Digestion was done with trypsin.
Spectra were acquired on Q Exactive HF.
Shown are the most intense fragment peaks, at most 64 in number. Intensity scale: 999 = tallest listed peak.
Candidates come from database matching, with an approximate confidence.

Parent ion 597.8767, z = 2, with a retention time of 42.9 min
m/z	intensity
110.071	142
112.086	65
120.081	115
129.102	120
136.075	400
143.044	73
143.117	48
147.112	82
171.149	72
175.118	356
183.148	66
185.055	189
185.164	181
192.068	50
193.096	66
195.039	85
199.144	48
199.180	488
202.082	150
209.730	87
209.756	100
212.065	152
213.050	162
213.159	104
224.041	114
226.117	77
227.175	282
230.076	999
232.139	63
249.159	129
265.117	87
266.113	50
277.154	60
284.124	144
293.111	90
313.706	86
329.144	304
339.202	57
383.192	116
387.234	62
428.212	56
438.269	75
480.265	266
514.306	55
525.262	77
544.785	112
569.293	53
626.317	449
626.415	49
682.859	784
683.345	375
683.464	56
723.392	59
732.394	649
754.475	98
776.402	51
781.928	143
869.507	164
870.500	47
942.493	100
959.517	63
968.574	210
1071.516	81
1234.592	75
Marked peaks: y1 = 147.112, y7 = 754.475, y8 = 869.507, y9 = 968.574, b2 = 227.175, y1-H2O = 129.102, a2 = 199.180
Plausible peptides:
#1 LLVDAPQLVVK: 90%
Calculated mass: 1193.7384 Da
Explained intensity: 14%
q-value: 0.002
Observed mass: 1193.739 Da
Order taken from the database: A5-V10